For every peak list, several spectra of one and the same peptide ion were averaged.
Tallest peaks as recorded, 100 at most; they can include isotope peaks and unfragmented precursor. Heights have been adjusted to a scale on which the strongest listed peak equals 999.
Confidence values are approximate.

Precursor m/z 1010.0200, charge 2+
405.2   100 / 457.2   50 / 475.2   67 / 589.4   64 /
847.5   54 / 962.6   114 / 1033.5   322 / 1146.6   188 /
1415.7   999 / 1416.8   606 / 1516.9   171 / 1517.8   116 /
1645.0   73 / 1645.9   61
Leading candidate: GFGLGATPTAIANMQAITER - 0.90
Matched intensity: 97%; Backbone bonds with an ion: 8 of 19; Protein match: Sodium/glutamate symporter (gltS, P0AER8); Protein's organism: Escherichia coli; Order not shown by the fragments: G1-L4, G5-A6, P8-A10, N13-Q15, A16-I17, T18-R20
Annotation: 405.2 y3; 475.2 a6; 589.4 y5; 962.6 y8; 1033.5 y9; 1146.6 y10; 1415.7 y13; 1416.8 y13 isotope; 1516.9 y14; 1517.8 y14 isotope; 1645.0 y16; 1645.9 y16 isotope

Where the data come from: Species: Escherichia coli. Note that fragmentation was by HCD. Fragment masses are of low resolution, good to about 0.5 m/z.